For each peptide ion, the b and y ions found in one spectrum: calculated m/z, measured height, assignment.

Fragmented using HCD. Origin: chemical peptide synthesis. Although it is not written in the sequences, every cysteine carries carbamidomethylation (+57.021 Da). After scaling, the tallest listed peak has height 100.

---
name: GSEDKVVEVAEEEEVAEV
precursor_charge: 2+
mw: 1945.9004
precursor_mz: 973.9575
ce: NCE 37
mz: [118.086, 145.061, 247.129, 389.130, 472.240, 507.759, 517.225, 572.280, 616.294, 636.801, 715.362, 844.405, 943.473, 1014.510, 1143.553, 1272.595, 1401.638, 1530.681]
y: [14, 9, 12, 27, 31, 16, 31, 11, 100, 5, 79, 69, 71, 43, 30, 15, 10, 8]
assignment: ["y1", "b2", "y2", "b4", "b9 2+", "b10 2+", "b5", "b11 2+", "b6", "b12 2+", "b7", "b8", "b9", "b10", "b11", "b12", "b13", "b14"]

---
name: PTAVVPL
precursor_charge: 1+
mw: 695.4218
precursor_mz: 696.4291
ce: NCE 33
mz: [199.108, 229.155, 270.145, 328.223, 369.213, 468.282]
y: [8, 16, 31, 5, 100, 32]
assignment: ["b2", "y2", "b3", "y3", "b4", "b5"]

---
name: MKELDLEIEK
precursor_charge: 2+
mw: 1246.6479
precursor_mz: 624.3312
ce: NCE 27
mz: [147.113, 260.143, 276.155, 389.185, 389.239, 502.269, 518.282, 558.811, 617.296, 631.366, 730.380, 746.393, 859.477, 972.507, 988.520, 1101.550, 1116.615]
y: [22, 35, 10, 25, 11, 5, 7, 42, 12, 17, 3, 23, 37, 7, 100, 11, 11]
assignment: ["y1", "b2", "y2", "b3", "y3", "b4", "y4", "y9 2+", "b5", "y5", "b6", "y6", "y7", "b8", "y8", "b9", "y9"]

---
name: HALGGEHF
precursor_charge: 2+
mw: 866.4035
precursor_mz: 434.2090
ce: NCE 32
mz: [166.086, 209.103, 303.145, 322.187, 351.670, 379.209, 432.188, 436.230, 489.209, 546.231, 565.273, 659.315, 702.332, 730.352]
y: [7, 100, 62, 9, 20, 3, 2, 12, 7, 21, 87, 36, 3, 30]
assignment: ["y1", "b2", "y2", "b3", "b7 2+", "b4", "y3", "b5", "y4", "y5", "b6", "y6", "b7", "y7"]

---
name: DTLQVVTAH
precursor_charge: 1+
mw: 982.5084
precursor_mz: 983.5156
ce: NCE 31
mz: [156.077, 217.082, 227.114, 328.162, 330.166, 427.230, 458.225, 526.298, 557.293, 654.357, 656.361, 757.409, 828.446, 868.489]
y: [72, 16, 30, 77, 29, 51, 100, 23, 91, 5, 16, 8, 5, 5]
assignment: ["y1", "b2", "y2", "y3", "b3", "y4", "b4", "y5", "b5", "y6", "b6", "b7", "b8", "y8"]

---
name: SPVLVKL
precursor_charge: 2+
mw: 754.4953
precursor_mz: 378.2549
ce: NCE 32
mz: [132.102, 185.092, 260.197, 284.160, 334.739, 359.265, 397.245, 472.349, 496.313, 571.418, 668.471]
y: [18, 38, 100, 27, 44, 34, 16, 42, 3, 35, 3]
assignment: ["y1", "b2", "y2", "b3", "y6 2+", "y3", "b4", "y4", "b5", "y5", "y6"]

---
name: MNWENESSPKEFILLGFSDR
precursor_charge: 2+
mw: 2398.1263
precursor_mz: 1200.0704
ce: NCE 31
mz: [175.119, 246.091, 377.178, 432.170, 524.246, 561.213, 581.268, 675.255, 694.352, 711.393, 804.298, 807.436, 919.968, 984.489, 1067.588, 1077.529, 1134.550, 1196.631, 1324.726, 1332.552, 1421.779, 1508.811, 1592.705, 1595.843, 1705.789, 1724.885, 1838.928]
y: [42, 37, 17, 34, 15, 15, 100, 7, 53, 9, 18, 67, 24, 15, 36, 28, 11, 29, 7, 12, 97, 35, 6, 47, 6, 11, 21]
assignment: ["y1", "b2", "y3", "b3", "y4", "b4", "y5", "b5", "y6", "y12 2+", "b6", "y7", "y16 2+", "y17 2+", "y9", "y18 2+", "y19 2+", "y10", "y11", "b11", "y12", "y13", "b13", "y14", "b14", "y15", "y16"]

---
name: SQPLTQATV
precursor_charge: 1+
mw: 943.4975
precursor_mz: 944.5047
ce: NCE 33
mz: [216.098, 219.134, 290.171, 313.151, 418.230, 426.235, 519.277, 527.282, 655.341, 726.378, 729.414, 827.426]
y: [100, 10, 7, 35, 13, 17, 12, 14, 7, 11, 64, 2]
assignment: ["b2", "y2", "y3", "b3", "y4", "b4", "y5", "b5", "b6", "b7", "y7", "b8"]

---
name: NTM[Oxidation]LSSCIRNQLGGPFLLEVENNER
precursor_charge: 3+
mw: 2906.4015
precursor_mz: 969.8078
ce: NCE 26
mz: [175.119, 216.098, 304.162, 363.133, 418.204, 476.217, 532.247, 540.252, 563.249, 661.290, 680.349, 708.859, 717.845, 737.370, 746.356, 760.358, 774.867, 793.912, 823.393, 889.401, 896.927, 953.469, 993.014, 1002.485, 1010.011, 1049.556, 1074.532, 1079.497, 1115.569, 1129.571, 1173.087, 1193.540, 1216.603, 1262.638, 1273.145, 1321.599, 1346.663, 1359.690, 1416.712, 1434.683, 1473.733, 1491.704, 1548.726, 1586.817]
y: [13, 28, 3, 45, 7, 17, 30, 3, 10, 53, 23, 7, 5, 3, 3, 60, 3, 3, 3, 90, 8, 7, 22, 100, 3, 8, 3, 5, 35, 8, 28, 2, 50, 10, 27, 5, 8, 20, 17, 13, 32, 8, 13, 3]
assignment: ["y1", "b2", "y2", "b3", "y3", "b4", "y4", "b9 2+", "b5", "y5", "y11 2+", "y12 2+", "b12 2+", "y13 2+", "b13 2+", "y6", "b14 2+", "y14 2+", "b15 2+", "y7", "b16 2+", "b17 2+", "y17 2+", "y8", "b18 2+", "y18 2+", "b19 2+", "b9", "y9", "y19 2+", "y20 2+", "b10", "y21 2+", "y10", "y22 2+", "b11", "y23 2+", "y11", "y12", "b12", "y13", "b13", "b14", "y14"]

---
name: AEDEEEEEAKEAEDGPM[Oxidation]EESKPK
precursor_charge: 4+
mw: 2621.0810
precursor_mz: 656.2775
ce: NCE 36
mz: [147.113, 201.087, 244.166, 316.114, 372.261, 445.157, 459.293, 481.237, 509.747, 567.261, 588.335, 717.378, 731.822, 795.869, 831.388, 864.413, 895.909, 960.431, 961.466, 1018.487, 1024.952, 1133.514, 1160.459, 1262.557, 1289.502, 1333.594, 1462.637]
y: [17, 98, 100, 28, 11, 6, 35, 44, 33, 11, 22, 44, 4, 11, 9, 22, 9, 11, 11, 19, 6, 7, 6, 6, 4, 6, 7]
assignment: ["y1", "b2", "y2", "b3", "y3", "b4", "y4", "y8 2+", "y9 2+", "y10 2+", "y5", "y6", "y13 2+", "y14 2+", "y15 2+", "y7", "y16 2+", "y17 2+", "y8", "y9", "y18 2+", "y10", "b10", "y11", "b11", "y12", "y13"]

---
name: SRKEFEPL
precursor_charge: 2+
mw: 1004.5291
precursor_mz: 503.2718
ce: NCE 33
mz: [132.102, 229.155, 244.140, 324.677, 372.235, 389.198, 437.725, 501.278, 648.346, 777.389]
y: [4, 100, 3, 2, 3, 5, 24, 10, 11, 92]
assignment: ["y1", "y2", "b2", "b5 2+", "b3", "b6 2+", "b7 2+", "b4", "b5", "b6"]

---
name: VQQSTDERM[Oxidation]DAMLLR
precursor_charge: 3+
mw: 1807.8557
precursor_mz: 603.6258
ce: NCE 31
mz: [175.119, 228.134, 356.193, 401.287, 511.268, 532.328, 575.789, 633.302, 683.826, 727.342, 791.372, 855.401]
y: [16, 34, 3, 3, 7, 4, 35, 9, 15, 50, 100, 13]
assignment: ["y1", "b2", "b3", "y3", "y8 2+", "y4", "y9 2+", "y10 2+", "y11 2+", "y12 2+", "y13 2+", "y14 2+"]

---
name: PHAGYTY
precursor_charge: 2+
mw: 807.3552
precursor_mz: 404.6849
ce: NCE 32
mz: [182.081, 235.119, 283.129, 306.156, 314.148, 363.178, 526.241, 627.289]
y: [100, 91, 15, 15, 1, 24, 30, 7]
assignment: ["y1", "b2", "y2", "b3", "b6 2+", "b4", "b5", "b6"]